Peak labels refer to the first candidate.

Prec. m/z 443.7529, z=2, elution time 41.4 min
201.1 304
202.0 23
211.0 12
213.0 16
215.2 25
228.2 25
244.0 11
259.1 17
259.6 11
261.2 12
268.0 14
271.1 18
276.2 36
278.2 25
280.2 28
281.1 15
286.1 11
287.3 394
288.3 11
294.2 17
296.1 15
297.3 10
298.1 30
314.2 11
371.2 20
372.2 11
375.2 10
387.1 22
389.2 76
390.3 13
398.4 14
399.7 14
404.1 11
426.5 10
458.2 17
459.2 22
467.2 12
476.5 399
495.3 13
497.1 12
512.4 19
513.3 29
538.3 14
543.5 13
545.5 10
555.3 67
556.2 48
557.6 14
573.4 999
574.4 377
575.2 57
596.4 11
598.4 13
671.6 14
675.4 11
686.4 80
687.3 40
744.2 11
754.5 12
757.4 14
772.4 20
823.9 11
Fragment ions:
276.2 → y2
389.2 → y3
476.5 → y4
573.4 → y5
287.3 → y5++
686.4 → y6
201.1 → b2
371.2 → y3-H2O
459.2 → y4-NH3
555.3 → y5-H2O
278.2 → y5-H2O++
390.3 → y3 13C
574.4 → y5 13C
687.3 → y6 13C
Proposed peptide: EALPSLTR
Probability correct: 0.99
Mods: none | Molecular formula: C38H67N11O13 | Theoretical neutral mass: 885.4920 Da | Matched intensity: 78% | Cleavages seen: 5 of 7 | Residues the ladder does not order: E1-A2, T7-R8

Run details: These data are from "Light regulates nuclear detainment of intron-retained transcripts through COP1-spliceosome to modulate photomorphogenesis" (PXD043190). Sample origin: Arabidopsis thaliana. Sample details: genotype: DCS6 overexpression (YFP tag); treatment: immunoprecipitation bait DCS6 (YFP tag). Proteins were proteolysed with trypsin. Acquired on Orbitrap Fusion with HCD. Low-resolution MS/MS; allow 0.5 m/z on fragment masses.